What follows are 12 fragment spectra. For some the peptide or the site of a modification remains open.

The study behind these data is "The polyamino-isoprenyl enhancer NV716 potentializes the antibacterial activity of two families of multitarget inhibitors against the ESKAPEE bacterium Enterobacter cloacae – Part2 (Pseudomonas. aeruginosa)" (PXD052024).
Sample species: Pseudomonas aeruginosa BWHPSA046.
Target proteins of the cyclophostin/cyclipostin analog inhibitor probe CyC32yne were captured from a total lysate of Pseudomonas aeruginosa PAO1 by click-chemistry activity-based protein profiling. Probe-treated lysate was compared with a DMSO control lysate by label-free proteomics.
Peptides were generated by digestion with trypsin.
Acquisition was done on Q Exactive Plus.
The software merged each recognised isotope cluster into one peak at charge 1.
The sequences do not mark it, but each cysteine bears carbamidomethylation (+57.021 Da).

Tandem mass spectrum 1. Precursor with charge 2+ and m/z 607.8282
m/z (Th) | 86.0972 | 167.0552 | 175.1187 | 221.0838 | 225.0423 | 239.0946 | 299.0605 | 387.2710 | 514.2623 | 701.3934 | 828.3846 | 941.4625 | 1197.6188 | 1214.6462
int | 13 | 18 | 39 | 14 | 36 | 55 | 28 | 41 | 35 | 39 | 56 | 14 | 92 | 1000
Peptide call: RLEDAGADIVR - fairly confident
Modifications: none; Calculated monoisotopic mass: 1213.6415 Da; Precursor mass error: +0.3 ppm; Share of listed intensity explained: 84%; Protein match: 4-hydroxy-3-methylbut-2-en-1-yl diphosphate synthase (flavodoxin) (ispG, Q9HXJ4); Protein positions: 52-62; Residues the ladder does not order: R1-D4, A5-D8
Annotated peaks:
86.0972 → imm. L/I
175.1187 → y1
387.2710 → y3
514.2623 → b4
701.3934 → y7
828.3846 → b8
941.4625 → b9
1214.6462 → prec

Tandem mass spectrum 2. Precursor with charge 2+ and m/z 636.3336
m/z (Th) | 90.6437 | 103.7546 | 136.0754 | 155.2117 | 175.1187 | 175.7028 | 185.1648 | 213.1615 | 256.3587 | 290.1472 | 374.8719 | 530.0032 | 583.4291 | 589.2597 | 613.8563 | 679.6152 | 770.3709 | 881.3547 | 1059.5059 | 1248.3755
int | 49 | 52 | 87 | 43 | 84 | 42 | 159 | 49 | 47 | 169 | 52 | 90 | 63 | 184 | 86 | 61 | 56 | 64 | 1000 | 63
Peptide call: VLPSSAKPSDDR - fairly confident
Modifications: none; Calculated monoisotopic mass: 1270.6517 Da; Precursor mass error: +0.7 ppm; Share of listed intensity explained: 68%; Residues the ladder does not order: V1-L2, P3-K7, P8-D10
Annotated peaks:
175.1187 → y1
185.1648 → a2
213.1615 → b2
290.1472 → y2
589.2597 → y5
770.3709 → y7-H2O
1059.5059 → y10

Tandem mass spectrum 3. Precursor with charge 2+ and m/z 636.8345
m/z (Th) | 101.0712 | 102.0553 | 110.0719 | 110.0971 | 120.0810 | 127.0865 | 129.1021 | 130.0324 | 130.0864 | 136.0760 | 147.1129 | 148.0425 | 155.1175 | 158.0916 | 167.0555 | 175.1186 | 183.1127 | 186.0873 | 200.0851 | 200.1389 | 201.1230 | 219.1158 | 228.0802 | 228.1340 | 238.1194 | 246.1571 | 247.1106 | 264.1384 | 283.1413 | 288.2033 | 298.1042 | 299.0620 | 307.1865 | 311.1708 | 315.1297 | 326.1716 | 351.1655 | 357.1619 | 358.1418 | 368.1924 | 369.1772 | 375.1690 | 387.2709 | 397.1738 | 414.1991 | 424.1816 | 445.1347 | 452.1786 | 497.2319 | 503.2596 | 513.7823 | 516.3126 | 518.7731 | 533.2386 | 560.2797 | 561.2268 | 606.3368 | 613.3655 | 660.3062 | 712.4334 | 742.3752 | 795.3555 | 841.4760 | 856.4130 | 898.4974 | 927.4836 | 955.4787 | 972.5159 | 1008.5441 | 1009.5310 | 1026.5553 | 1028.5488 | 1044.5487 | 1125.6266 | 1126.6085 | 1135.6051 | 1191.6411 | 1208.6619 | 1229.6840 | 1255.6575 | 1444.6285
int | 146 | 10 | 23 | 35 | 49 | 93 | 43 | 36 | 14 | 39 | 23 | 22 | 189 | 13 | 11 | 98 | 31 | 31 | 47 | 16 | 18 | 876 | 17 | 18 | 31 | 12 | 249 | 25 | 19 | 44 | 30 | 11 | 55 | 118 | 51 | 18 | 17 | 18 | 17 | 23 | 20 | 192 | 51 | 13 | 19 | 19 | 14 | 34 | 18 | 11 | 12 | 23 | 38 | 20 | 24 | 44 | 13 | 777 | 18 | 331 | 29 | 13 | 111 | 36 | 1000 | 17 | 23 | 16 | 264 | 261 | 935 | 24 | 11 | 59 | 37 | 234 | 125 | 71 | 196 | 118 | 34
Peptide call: M(ox)VQGEVPEVLR - confident
Modifications: oxidation on M1; Calculated monoisotopic mass: 1271.6544 Da; Precursor mass error: +0.1 ppm; Share of listed intensity explained: 75%; Residues the ladder does not order: none
Annotated peaks:
101.0712 → imm. Q
102.0553 → imm. E
158.0916 → y1-NH3
175.1186 → y1
183.1127 → b2-CH4SO
186.0873 → internal-QG
200.1389 → internal-VQ-CO
219.1158 → a2
228.1340 → internal-VQ
247.1106 → b2
288.2033 → y2
307.1865 → y5++
311.1708 → b3-CH4SO
315.1297 → internal-QGE
326.1716 → internal-EVP
357.1619 → b3-H2O
358.1418 → b3-NH3
368.1924 → b4-CH4SO
375.1690 → b3
387.2709 → y3
414.1991 → internal-VQGE
497.2319 → b5-CH4SO
513.7823 → y9++
516.3126 → y4
533.2386 → a5
561.2268 → b5
613.3655 → y5
660.3062 → b6
712.4334 → y6
841.4760 → y7
898.4974 → y8
1008.5441 → y9-H2O
1009.5310 → y9-NH3
1026.5553 → y9
1125.6266 → y10

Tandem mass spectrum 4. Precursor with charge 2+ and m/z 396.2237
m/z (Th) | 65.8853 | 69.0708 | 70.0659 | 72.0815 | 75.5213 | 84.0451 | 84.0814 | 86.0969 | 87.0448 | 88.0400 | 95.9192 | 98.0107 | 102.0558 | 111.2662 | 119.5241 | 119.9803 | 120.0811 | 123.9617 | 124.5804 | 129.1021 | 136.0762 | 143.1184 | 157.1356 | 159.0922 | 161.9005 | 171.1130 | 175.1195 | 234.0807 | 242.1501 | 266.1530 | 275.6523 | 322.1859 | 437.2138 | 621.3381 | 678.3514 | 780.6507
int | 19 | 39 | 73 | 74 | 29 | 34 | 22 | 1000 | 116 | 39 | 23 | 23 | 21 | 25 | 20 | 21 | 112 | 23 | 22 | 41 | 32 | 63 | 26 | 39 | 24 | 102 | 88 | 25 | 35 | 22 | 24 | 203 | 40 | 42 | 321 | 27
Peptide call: LGALDFR - confident
Modifications: none; Calculated monoisotopic mass: 790.4337 Da; Precursor mass error: -1.1 ppm; Share of listed intensity explained: 72%; Residues the ladder does not order: none
Annotated peaks:
86.0969 → imm. L/I
88.0400 → imm. D
120.0811 → imm. F
143.1184 → a2
171.1130 → b2
175.1195 → y1
242.1501 → b3
275.6523 → y4++
322.1859 → y2
437.2138 → y3
621.3381 → y5
678.3514 → y6

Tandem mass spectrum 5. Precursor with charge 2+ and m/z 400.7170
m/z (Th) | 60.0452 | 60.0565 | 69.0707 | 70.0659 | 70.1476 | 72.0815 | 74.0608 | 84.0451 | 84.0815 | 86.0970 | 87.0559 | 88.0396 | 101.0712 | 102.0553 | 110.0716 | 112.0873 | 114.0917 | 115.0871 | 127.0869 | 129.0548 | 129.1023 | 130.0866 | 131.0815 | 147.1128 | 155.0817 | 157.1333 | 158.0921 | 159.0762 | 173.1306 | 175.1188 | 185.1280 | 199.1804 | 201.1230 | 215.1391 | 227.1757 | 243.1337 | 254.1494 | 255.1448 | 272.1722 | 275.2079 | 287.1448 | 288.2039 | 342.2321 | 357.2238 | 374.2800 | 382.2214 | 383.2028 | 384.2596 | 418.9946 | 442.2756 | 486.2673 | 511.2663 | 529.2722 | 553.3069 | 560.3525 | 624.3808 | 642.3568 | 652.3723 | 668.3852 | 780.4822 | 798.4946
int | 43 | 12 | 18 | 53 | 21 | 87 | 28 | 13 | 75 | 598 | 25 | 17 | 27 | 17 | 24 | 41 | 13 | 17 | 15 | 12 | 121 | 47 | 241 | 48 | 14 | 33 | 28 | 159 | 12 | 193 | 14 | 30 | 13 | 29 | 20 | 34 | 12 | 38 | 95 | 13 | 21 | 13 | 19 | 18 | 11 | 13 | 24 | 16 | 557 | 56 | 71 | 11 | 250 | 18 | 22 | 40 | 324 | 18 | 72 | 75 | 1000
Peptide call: SALEQPR - leaning
Annotated peaks:
60.0452 → a1
70.0659 → imm. P
84.0451 → imm. E-H2O
86.0970 → imm. L/I
101.0712 → imm. Q
102.0553 → imm. E
112.0873 → imm. R-NH3
131.0815 → a2
157.1333 → internal-AL-CO
158.0921 → y1-NH3
159.0762 → b2
175.1188 → y1
185.1280 → internal-AL
215.1391 → internal-LE-CO
243.1337 → internal-LE
254.1494 → b3-H2O
255.1448 → y2-NH3
272.1722 → y2
382.2214 → y3-H2O
383.2028 → y3-NH3
511.2663 → y4-H2O
642.3568 → y5

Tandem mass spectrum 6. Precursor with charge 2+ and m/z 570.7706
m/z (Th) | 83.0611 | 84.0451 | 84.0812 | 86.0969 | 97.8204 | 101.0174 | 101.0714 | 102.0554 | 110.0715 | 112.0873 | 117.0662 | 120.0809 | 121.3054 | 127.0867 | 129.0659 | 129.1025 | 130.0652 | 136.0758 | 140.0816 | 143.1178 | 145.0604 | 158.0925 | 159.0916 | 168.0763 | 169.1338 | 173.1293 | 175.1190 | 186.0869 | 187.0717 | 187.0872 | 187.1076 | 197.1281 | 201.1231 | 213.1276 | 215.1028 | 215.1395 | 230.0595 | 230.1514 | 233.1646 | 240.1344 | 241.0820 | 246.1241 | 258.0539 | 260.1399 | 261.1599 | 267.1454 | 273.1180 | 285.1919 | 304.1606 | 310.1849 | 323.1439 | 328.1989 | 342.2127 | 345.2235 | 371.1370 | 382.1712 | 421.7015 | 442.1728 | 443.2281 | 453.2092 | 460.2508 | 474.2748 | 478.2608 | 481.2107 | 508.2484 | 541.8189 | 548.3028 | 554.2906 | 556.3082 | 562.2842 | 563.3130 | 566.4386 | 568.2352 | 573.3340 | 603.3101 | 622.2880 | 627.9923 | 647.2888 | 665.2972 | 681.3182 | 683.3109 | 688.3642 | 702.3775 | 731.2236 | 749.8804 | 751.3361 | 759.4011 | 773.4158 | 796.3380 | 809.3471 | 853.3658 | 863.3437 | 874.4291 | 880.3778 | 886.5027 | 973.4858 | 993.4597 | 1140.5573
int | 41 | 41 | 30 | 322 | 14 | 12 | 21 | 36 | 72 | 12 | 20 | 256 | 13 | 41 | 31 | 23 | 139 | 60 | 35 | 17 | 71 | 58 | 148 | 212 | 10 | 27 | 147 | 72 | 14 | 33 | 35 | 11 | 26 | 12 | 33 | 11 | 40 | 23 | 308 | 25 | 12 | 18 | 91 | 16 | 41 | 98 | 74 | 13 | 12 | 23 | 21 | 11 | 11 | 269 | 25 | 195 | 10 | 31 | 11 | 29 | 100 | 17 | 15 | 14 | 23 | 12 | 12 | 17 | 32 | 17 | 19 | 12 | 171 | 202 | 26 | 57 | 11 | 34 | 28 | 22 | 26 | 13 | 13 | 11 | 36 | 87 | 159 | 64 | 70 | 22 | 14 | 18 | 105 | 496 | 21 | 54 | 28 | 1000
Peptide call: FIEENGFER - confident
Modifications: none; Calculated monoisotopic mass: 1139.5247 Da; Precursor mass error: +1.7 ppm; Share of listed intensity explained: 29%; Protein match: LPS-assembly protein LptD (lptD, Q9I5U2); Protein positions: 688-696; Residues the ladder does not order: G6-F7
Annotated peaks:
84.0451 → imm. E-H2O
86.0969 → imm. L/I
102.0554 → imm. E
112.0873 → imm. R-NH3
120.0809 → imm. F
158.0925 → y1-NH3
175.1190 → y1
233.1646 → a2
261.1599 → b2
304.1606 → y2
508.2484 → y4
622.2880 → y5
751.3361 → y6
863.3437 → y7-NH3
880.3778 → y7
993.4597 → y8

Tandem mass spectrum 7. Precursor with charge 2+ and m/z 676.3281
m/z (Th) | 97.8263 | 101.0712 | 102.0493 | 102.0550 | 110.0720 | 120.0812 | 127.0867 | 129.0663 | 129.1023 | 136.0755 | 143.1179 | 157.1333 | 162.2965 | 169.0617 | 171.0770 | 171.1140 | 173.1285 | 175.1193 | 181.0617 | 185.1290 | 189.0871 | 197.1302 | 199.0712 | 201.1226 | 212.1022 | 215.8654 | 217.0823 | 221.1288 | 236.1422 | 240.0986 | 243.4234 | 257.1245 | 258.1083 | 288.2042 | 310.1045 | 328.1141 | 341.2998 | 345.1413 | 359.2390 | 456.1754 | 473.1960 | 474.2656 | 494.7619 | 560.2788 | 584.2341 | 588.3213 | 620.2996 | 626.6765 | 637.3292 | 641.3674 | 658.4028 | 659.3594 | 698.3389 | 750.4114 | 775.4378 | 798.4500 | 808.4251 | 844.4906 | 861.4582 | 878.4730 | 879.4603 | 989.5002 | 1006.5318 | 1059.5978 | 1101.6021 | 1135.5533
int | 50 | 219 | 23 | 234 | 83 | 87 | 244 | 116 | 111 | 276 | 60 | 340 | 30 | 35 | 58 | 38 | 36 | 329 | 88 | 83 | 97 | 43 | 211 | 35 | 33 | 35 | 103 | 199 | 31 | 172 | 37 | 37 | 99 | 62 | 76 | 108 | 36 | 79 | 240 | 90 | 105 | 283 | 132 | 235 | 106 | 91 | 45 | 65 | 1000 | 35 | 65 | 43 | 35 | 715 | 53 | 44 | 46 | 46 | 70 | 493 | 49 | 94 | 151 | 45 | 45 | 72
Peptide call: ESEQQIYDALR - confident
Modifications: none; Calculated monoisotopic mass: 1350.6416 Da; Precursor mass error: +0.1 ppm; Share of listed intensity explained: 70%; Protein match: Glutamate--tRNA ligase (gltX, Q9XCL6); Protein positions: 53-63; Residues the ladder does not order: E1-S2
Annotated peaks:
101.0712 → imm. Q
102.0550 → a1
136.0755 → imm. Y
157.1333 → internal-AL-CO
175.1193 → y1
185.1290 → internal-AL
189.0871 → a2
199.0712 → b2-H2O
217.0823 → b2
240.0986 → internal-EQ-H2O
257.1245 → internal-QQ
258.1083 → internal-EQ
288.2042 → y2
328.1141 → b3-H2O
345.1413 → internal-SEQ
359.2390 → y3
456.1754 → b4-H2O
473.1960 → internal-SEQQ
474.2656 → y4
494.7619 → y8-H2O++
584.2341 → b5-H2O
620.2996 → y5-NH3
637.3292 → y5
750.4114 → y6
861.4582 → y7-NH3
878.4730 → y7
989.5002 → y8-NH3
1006.5318 → y8

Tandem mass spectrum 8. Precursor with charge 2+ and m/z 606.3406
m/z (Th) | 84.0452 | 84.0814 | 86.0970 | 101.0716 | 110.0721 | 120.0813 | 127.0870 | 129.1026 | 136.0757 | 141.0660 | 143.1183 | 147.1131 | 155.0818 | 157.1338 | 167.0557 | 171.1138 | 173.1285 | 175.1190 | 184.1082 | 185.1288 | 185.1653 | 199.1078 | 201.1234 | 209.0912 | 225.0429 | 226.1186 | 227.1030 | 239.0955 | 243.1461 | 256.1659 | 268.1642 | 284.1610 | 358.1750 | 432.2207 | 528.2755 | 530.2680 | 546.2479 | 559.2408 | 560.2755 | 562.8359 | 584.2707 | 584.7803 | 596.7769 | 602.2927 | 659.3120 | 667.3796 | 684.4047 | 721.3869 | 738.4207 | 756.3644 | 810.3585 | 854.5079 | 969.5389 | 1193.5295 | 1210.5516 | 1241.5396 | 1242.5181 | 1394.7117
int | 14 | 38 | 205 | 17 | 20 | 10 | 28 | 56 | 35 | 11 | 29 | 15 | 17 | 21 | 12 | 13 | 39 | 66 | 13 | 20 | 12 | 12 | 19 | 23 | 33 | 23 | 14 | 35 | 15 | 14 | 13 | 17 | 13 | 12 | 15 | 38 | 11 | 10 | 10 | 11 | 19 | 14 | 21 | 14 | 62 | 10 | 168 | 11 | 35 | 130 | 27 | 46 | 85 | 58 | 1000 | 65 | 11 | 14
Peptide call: NKDGIPAIVER - fairly confident
Modifications: none; Calculated monoisotopic mass: 1210.6670 Da; Precursor mass error: -0.3 ppm; Share of listed intensity explained: 25%; Protein match: Large ribosomal subunit protein uL2 (rplB, Q9HWD8); Protein positions: 70-80; Residues the ladder does not order: N1-K2, G4-I5, P6-E10
Annotated peaks:
84.0452 → imm. E-H2O
84.0814 → imm. K-NH3
86.0970 → imm. L/I
175.1190 → y1
226.1186 → b2-NH3
243.1461 → b2
268.1642 → internal-GIP
358.1750 → b3
528.2755 → b5
667.3796 → y6-NH3
684.4047 → y6
854.5079 → y8
969.5389 → y9

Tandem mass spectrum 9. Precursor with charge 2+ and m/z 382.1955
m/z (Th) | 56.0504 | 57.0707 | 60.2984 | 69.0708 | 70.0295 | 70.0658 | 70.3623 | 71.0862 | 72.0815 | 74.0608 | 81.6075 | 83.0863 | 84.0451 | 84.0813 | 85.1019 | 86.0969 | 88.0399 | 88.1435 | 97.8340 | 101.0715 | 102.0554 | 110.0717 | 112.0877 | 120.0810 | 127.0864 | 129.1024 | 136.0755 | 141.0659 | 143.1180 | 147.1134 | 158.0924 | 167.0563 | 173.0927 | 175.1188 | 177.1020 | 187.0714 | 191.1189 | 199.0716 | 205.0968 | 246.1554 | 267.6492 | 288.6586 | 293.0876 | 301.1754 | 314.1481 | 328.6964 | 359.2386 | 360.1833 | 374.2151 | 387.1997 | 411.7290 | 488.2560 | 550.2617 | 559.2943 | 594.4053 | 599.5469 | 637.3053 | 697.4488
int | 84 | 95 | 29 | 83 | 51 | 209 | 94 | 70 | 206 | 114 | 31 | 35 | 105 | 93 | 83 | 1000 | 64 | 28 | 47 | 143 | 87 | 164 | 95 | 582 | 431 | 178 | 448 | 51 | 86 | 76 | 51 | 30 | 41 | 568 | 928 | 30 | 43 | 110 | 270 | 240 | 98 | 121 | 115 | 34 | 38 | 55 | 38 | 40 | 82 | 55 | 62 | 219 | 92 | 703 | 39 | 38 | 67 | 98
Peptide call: GFANQAR - confident
Modifications: none; Calculated monoisotopic mass: 762.3773 Da; Precursor mass error: -1.1 ppm; Share of listed intensity explained: 44%; Residues the ladder does not order: G1-F2
Annotated peaks:
84.0451 → imm. Q-NH3
101.0715 → imm. Q
112.0877 → imm. R-NH3
120.0810 → imm. F
158.0924 → y1-NH3
175.1188 → y1
177.1020 → a2
205.0968 → b2
246.1554 → y2
314.1481 → internal-ANQ
374.2151 → y3
488.2560 → y4
559.2943 → y5

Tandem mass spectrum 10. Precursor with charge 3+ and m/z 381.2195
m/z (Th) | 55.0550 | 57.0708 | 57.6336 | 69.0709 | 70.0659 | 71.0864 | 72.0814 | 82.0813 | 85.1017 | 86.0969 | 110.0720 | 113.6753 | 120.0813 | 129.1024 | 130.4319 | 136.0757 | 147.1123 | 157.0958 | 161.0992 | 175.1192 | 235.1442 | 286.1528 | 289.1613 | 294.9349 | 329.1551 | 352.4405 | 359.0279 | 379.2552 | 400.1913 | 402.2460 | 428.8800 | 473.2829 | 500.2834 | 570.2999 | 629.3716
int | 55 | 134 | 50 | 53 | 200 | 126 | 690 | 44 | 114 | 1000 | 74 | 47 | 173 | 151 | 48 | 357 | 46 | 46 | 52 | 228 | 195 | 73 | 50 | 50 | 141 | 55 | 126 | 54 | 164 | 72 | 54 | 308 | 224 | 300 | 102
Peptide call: RGDAIGVALNR - confident
Modifications: none; Calculated monoisotopic mass: 1140.6364 Da; Precursor mass error: +0.3 ppm; Share of listed intensity explained: 58%; Residues the ladder does not order: R1-D3
Annotated peaks:
72.0814 → imm. V
86.0969 → imm. L/I
129.1024 → internal-GV-CO
157.0958 → internal-GV
175.1192 → y1
289.1613 → y2
329.1551 → b3
400.1913 → b4
402.2460 → y3
473.2829 → y4
570.2999 → b6
629.3716 → y6

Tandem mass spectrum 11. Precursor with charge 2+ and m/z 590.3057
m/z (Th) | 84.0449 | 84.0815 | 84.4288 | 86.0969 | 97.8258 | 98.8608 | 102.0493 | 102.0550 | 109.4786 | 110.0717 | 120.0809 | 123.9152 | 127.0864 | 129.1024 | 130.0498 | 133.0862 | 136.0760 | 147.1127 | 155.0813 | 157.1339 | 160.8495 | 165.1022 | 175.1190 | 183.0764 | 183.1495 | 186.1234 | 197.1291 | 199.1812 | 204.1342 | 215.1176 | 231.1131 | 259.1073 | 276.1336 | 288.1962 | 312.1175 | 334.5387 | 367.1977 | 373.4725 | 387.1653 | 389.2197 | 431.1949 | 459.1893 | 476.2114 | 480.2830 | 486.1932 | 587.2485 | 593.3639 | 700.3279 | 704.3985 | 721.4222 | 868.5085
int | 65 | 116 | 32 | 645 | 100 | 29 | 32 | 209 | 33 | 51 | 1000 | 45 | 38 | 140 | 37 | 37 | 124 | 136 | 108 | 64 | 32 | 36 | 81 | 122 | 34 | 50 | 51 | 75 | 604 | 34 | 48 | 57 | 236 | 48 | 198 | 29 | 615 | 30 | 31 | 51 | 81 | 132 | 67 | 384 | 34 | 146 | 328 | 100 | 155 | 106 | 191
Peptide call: (pyro)-QAEFQILYGK - confident
Modifications: cyclisation to pyroglutamate on the N-terminus; Calculated monoisotopic mass: 1178.5972 Da; Precursor mass error: -0.3 ppm; Share of listed intensity explained: 85%; Protein match: Protein RecA (recA, P08280); Protein positions: 256-265; Residues the ladder does not order: Q1-A2
Annotated peaks:
84.0449 → a1
84.0815 → imm. K-NH3
86.0969 → imm. L/I
102.0550 → imm. E
120.0809 → imm. F
129.1024 → y1-H2O
136.0760 → imm. Y
147.1127 → y1
155.0813 → a2
183.0764 → b2
186.1234 → y2-H2O
204.1342 → y2
276.1336 → internal-FQ
312.1175 → b3
367.1977 → y3
389.2197 → internal-FQI
431.1949 → a4
459.1893 → b4
476.2114 → internal-AEFQ
480.2830 → y4
587.2485 → b5
593.3639 → y5
700.3279 → b6
704.3985 → y6-NH3
721.4222 → y6
868.5085 → y7

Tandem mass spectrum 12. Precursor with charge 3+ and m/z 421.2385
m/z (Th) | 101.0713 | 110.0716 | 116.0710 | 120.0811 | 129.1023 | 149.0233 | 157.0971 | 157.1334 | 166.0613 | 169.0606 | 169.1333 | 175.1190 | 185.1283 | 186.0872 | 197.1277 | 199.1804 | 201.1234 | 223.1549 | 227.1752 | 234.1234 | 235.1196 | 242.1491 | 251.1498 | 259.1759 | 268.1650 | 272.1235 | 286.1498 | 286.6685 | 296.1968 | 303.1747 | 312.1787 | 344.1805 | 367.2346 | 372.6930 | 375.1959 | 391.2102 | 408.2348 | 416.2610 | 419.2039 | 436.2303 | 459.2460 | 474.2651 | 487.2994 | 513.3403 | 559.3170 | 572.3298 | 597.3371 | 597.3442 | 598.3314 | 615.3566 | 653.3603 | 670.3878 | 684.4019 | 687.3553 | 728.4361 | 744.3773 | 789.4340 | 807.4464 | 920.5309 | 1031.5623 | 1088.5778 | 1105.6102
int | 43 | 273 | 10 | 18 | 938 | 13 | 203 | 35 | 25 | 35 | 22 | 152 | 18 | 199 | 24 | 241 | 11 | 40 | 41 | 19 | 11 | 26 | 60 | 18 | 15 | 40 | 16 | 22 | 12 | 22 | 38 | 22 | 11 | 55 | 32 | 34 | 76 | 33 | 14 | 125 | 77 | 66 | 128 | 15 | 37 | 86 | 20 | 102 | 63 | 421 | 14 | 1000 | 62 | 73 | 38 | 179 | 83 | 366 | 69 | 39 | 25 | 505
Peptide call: GVGQIHPVVAER - confident
Modifications: none; Calculated monoisotopic mass: 1260.6939 Da; Precursor mass error: -0.2 ppm; Share of listed intensity explained: 67%; Protein match: 5-aminovalerate aminotransferase DavT (davT, Q9I6M4); Protein positions: 19-30; Residues the ladder does not order: G1-V2, G3-Q4, P7-V8, A10-E11
Annotated peaks:
101.0713 → imm. Q
110.0716 → imm. H
129.1023 → a2
157.0971 → b2
169.1333 → internal-PV-CO
175.1190 → y1
186.0872 → internal-GQ
197.1277 → internal-PV
223.1549 → internal-IH-CO
235.1196 → internal-HP
242.1491 → internal-QI
251.1498 → internal-IH
286.1498 → y2-H2O
296.1968 → internal-PVV
367.2346 → internal-PVVA
375.1959 → y3
436.2303 → internal-GQIH
474.2651 → y4
653.3603 → y6-NH3
670.3878 → y6
789.4340 → y7-H2O
807.4464 → y7
920.5309 → y8
1031.5623 → y9-NH3
1088.5778 → y10-NH3
1105.6102 → y10